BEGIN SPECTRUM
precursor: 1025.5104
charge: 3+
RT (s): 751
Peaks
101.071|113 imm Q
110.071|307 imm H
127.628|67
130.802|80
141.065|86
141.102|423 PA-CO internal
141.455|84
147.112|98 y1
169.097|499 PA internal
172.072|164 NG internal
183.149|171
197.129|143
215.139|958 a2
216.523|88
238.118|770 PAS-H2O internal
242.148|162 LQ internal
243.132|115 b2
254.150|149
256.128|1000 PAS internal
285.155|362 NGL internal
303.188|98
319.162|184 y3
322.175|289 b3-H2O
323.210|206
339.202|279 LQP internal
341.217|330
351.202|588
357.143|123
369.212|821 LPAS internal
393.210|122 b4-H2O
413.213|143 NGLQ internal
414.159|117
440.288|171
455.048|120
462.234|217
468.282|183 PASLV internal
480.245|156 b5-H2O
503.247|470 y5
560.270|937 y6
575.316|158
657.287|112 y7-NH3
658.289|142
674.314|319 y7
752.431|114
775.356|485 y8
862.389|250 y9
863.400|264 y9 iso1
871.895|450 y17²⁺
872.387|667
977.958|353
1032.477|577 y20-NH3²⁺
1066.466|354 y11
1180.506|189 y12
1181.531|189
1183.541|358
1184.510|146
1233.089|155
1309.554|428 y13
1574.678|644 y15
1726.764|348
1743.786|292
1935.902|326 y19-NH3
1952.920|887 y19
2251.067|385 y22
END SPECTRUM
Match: ELPASLVNGLQPLPAHQENGFSTNGPSGDK [near certain, 99%]
Calculated mass: 3073.5105 Da; Intensity explained: 71%; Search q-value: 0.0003; Residues the ladder does not order: E1-L2, P3-N8, G9-Q11, P12-L13, P14-A15, H16-Q17, G20-F21, P26-S27, G28-D29

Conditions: Proteins were subjected to digestion with trypsin. The peptides were measured on Orbitrap Fusion Lumos.